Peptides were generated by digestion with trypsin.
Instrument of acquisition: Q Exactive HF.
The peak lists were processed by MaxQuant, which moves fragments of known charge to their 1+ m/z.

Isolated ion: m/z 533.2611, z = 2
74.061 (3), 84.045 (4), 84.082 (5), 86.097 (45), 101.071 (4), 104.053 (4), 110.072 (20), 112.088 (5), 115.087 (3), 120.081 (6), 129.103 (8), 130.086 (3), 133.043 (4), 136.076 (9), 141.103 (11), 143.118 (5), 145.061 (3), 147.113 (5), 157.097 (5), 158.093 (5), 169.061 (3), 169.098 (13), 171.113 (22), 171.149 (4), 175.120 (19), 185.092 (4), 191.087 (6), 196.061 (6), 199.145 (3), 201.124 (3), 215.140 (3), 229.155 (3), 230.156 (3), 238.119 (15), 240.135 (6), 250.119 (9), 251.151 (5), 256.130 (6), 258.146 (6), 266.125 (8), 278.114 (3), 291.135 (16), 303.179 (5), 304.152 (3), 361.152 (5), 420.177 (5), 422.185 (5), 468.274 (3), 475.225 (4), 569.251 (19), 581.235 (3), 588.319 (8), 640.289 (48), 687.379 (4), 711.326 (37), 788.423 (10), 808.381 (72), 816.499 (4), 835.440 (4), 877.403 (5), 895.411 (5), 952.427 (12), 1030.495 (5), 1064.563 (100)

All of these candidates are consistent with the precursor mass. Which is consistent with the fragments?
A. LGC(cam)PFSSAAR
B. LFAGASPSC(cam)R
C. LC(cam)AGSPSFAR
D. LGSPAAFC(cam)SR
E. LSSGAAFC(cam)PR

D fits best. The number of matched b and y ions is 4 for A, 3 for B, 2 for C, 10 for D and 3 for E.

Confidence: 99%
Assigned peaks:
mz,ion
86.097,Imm-L/I
112.088,Imm-R-17
120.081,Imm-F
133.043,Imm-C(cam)
141.103,int. PA-28
143.118,a2
145.061,int. GS
157.097,int. SP-28
158.093,y1-17
169.098,int. PA
171.113,b2
175.120,y1
185.092,int. SP
238.119,int. SPA-18
240.135,b3-18
256.130,int. SPA
258.146,b3
422.185,y3
569.251,y4
640.289,y5
711.326,y6
808.381,y7
877.403,y8-18
895.411,y8
952.427,y9